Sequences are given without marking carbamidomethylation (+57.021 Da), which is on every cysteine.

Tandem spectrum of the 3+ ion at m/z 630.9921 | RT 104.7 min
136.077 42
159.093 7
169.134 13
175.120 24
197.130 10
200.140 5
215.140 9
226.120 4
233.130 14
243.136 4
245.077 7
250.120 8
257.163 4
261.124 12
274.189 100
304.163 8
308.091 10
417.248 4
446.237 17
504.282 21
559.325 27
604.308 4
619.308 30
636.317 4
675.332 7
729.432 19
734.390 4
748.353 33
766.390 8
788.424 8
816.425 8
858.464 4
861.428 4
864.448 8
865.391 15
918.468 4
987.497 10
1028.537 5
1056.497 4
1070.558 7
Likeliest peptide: YPVLFHM(+15.99)EEGIIGDVR
Probability correct: 0.99
Modified residues: oxidation on M7
Molecular formula: C86H131N21O25S
Theoretical neutral mass: 1889.9346 Da
Precursor error: +10.5 ppm
Explained intensity: 62%
Measured neutral mass: 1889.954 Da
Labelled peaks:
274.189: y2
136.077: imm(Y)
559.325: y5
175.120: y1
729.432: y7
446.237: y4
233.130: a2
169.134: internal PV-CO
261.124: b2
197.130: internal PV
987.497: y9
766.390: y13++
864.448: y15++
1070.558: y10-CH4SO
604.308: y11-CH4SO++
858.464: y8
257.163: y2-NH3
734.390: y13-CH4SO++
636.317: y11++
Probable co-eluting peptide: AKLEQTLDELEDSLER [z=3] - b2 200.140, y2 304.163, y3 417.248, y4 504.282, y5 619.308, y6 748.353, b9 1028.537

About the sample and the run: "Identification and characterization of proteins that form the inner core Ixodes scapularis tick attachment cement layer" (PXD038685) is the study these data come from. Organisms in this study: Ixodes scapularis and Oryctolagus cuniculus. Sample details: extract: urea protein extract, trypsin digest. enzyme=trypsin. Instrument of acquisition: Q Exactive HF.